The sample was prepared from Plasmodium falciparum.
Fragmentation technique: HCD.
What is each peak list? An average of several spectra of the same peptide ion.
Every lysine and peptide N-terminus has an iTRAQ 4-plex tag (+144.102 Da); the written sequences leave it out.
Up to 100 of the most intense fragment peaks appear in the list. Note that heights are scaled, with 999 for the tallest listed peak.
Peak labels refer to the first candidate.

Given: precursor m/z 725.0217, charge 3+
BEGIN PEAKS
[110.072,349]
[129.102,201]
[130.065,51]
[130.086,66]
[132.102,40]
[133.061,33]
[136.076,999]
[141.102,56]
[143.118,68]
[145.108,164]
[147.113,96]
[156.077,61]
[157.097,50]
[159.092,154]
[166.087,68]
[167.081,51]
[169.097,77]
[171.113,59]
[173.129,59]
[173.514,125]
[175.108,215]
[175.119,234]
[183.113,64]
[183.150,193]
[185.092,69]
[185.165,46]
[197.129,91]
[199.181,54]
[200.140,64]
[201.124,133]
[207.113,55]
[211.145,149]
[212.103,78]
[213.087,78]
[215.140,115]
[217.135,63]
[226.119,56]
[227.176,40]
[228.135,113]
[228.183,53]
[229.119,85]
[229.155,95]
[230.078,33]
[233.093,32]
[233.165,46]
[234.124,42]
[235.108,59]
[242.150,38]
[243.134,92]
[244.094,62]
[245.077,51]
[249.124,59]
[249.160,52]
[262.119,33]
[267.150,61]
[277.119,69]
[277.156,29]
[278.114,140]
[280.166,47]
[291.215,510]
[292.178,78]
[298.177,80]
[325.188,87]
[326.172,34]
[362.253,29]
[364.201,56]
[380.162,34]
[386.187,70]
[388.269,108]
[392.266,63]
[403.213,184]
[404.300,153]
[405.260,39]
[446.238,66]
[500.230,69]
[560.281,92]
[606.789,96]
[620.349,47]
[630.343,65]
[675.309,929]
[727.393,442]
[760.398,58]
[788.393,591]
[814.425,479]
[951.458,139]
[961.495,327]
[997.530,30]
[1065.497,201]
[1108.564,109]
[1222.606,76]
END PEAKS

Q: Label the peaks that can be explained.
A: 175.119 [y1 +R], 403.213 [y3 +PM], 630.343 [y5 +LN], 727.393 [y6 +P], 364.201 [y6++], 814.425 [y7 +S], 961.495 [y8 +F], 1108.564 [y9 +F], 1222.606 [y10 +N], 446.238 [b3 +ATE], 560.281 [b4 +N], 675.309 [b5 +D], 788.393 [b6 +I], 951.458 [b7 +Y], 1065.497 [b8 +N], 386.187 [y3-NH3], 500.230 [y4-NH3], 760.398 [a6], 157.097 [internal SP-CO], 167.081 [internal SP-H2O], 183.150 [internal PL-CO], 185.092 [internal SP], 200.140 [internal LN-CO], 201.124 [internal DI-CO], 207.113 [internal FS-CO], 211.145 [internal PL], 212.103 [internal NP], 228.135 [internal LN], 229.119 [internal DI], 230.078 [internal ND], 234.124 [internal NF-CO], 235.108 [internal FS], 244.094 [internal EN], 249.160 [internal IY-CO], 262.119 [internal NF], 277.156 [internal IY], 278.114 [internal YN], 280.166 [internal SPL-H2O], 298.177 [internal SPL], 325.188 [internal PLN], 136.076 [imm. Y], 145.108 [cleaved tag]

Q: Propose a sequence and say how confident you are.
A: {"ATENDIYNFFSPLNPMR": "very high, 99%"}

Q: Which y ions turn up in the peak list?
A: y1, y3, y5, y6, y7, y8, y9 and y10.

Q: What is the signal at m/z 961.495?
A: Ion: y8. m/z: 961.495. Corresponds to the last 8 residues (FSPLNPMR), charge 1+.

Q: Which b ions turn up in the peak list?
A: b3, b4, b5, b6, b7 and b8.